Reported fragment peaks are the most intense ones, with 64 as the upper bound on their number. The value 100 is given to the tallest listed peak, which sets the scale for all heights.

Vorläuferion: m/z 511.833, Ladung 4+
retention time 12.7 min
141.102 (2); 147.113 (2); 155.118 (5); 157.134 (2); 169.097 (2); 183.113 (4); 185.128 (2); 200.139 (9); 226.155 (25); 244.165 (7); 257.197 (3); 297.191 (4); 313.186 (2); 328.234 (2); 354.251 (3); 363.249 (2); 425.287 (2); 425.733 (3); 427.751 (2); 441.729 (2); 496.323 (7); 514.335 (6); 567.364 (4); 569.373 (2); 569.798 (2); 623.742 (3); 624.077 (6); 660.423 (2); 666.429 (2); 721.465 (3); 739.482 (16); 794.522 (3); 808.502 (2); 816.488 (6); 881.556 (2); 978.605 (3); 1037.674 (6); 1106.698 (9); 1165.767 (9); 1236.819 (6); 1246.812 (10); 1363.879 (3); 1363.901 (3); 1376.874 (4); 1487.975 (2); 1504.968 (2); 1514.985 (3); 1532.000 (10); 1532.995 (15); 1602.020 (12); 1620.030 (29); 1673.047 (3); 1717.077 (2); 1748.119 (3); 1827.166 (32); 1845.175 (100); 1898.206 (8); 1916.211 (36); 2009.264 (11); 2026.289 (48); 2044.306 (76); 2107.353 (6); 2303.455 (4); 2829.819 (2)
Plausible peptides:
1) KAPKSPAKAKAVKPKAAKPK (99%)
PTMs: none
Backbone bonds with an ion: 14 of 19
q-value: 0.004
Protein match: Histone H1.4 (H1-4, P10412)
Position in protein: 183-202
Protein's organism: Homo sapiens
Precursor neutral mass: 2043.303 Da
Order not fixed by the main ion series: P6-K8, A11-K13, P14-K15
Peak identities:
* 147.113 = y1
* 244.165 = y2
* 514.335 = y5
* 739.482 = y7
* 1037.674 = y10
* 1165.767 = y11
* 1236.819 = y12
* 1532.995 = y15
* 1620.030 = y16
* 1748.119 = y17
* 1845.175 = y18
* 1916.211 = y19
* 200.139 = b2
* 297.191 = b3
* 425.287 = b4
* 808.502 = b8
* 1602.020 = b16
* 1673.047 = b17
* 1898.206 = b19
* 226.155 = y2-H2O
* 354.251 = y3-H2O
* 1827.166 = y18-H2O
* 183.113 = b2-NH3
* 2044.306 = precursor
* 141.102 = internal AP-CO
* 169.097 = internal AP
* 313.186 = internal PKS
* 328.234 = internal KAK
* 496.323 = internal PAKAK
* 567.364 = internal PAKAKA

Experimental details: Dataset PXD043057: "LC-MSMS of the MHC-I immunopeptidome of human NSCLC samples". Source species: Homo sapiens. Sample details: material: lung tumor tissue; clinical group: non-small cell lung carcinoma; extract: MHC class I immunoprecipitation (W6/32), eluted peptides. The samples were not digested with a protease. Analysis was carried out on orbitrap.